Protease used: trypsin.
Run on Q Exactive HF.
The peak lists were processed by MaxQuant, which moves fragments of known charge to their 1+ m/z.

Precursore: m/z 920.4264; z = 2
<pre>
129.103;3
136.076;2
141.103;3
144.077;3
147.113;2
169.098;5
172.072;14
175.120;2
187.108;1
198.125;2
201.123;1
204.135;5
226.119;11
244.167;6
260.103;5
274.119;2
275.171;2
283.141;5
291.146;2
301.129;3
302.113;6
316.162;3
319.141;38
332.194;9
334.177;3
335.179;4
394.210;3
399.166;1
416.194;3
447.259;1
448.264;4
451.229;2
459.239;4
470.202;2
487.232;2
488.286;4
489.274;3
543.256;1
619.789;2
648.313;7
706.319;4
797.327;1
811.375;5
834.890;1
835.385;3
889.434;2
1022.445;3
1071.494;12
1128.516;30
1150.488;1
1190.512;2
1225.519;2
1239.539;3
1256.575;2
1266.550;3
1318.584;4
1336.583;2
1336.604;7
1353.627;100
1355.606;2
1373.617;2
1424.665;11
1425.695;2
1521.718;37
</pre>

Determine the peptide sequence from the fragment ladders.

Precursor m/z = 920.4264, charge = 2+, neutral mass = 1838.838 Da.

y series, read from the C-terminus, beginning at water plus a proton (19.018):
y1 147.113: +128.095 = K
y2 204.135: +57.022 = G
y3 275.171: +71.036 = A
y4 332.194: +57.023 = G
y ion 488.286: +156.092 = a gap that could be R, or G + V
y ion 648.313: +160.027 = C(+57.02)
y ion 811.375: +163.062 = Y
y ion 1071.494: +260.119 = a gap that could be L/I + M(+15.99), or P + Y
y ion 1128.516: +57.022 = G
y ion 1256.575: +128.059 = Q
y ion 1353.627: +97.052 = P
y ion 1424.665: +71.038 = A
y ion 1521.718: +97.053 = P
Taking the last y ion from MH+ leaves 318.13 = unidentified residues

b ladder, read from the N-terminal end, beginning with a proton (1.007):
b2 172.072: +171.065 = a gap that could be G + N
b3 319.141: +147.069 = F
b4 416.194: +97.053 = P
b5 487.232: +71.038 = A

Sequence with mass gaps: [171.065 Da]FPAPQG[260.119 Da]YC(cam)[156.092 Da]GAGK.

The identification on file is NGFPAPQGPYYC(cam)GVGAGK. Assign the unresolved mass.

The gap of 171.065 is NG, calculated 171.064.
The gap of 260.119 is PY, calculated 260.116.
The gap of 156.092 is GV, calculated 156.090.
Calculated mass 1838.841 Da; observed 1838.838 Da.

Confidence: 99%
Interpreted peaks: 129.103 -> y1-H2O | 136.076 -> imm. Y | 141.103 -> int. PA-CO | 144.077 -> a2 | 147.113 -> y1 | 169.098 -> int. PA | 172.072 -> b2 | 187.108 -> y2-NH3 | 198.125 -> int. PQ-CO | 204.135 -> y2 | 226.119 -> int. PQ | 275.171 -> y3 | 283.141 -> int. PQG | 291.146 -> a3 | 301.129 -> b3-H2O | 302.113 -> b3-NH3 | 319.141 -> b3 | 332.194 -> y4 | 394.210 -> int. PAPQ | 399.166 -> b4-NH3 | 416.194 -> b4 | 451.229 -> int. PAPQG | 459.239 -> a5 | 470.202 -> b5-NH3 | 487.232 -> b5 | 488.286 -> y6 | 543.256 -> int. PQGPY | 648.313 -> y7 | 706.319 -> int. PQGPYY | 811.375 -> y8 | 834.890 -> y16^2+ | 835.385 -> y16^2+ M+1 | 1071.494 -> y10 | 1128.516 -> y11 | 1239.539 -> y12-NH3 | 1256.575 -> y12 | 1336.604 -> y13-NH3 | 1353.627 -> y13 | 1424.665 -> y14 | 1521.718 -> y15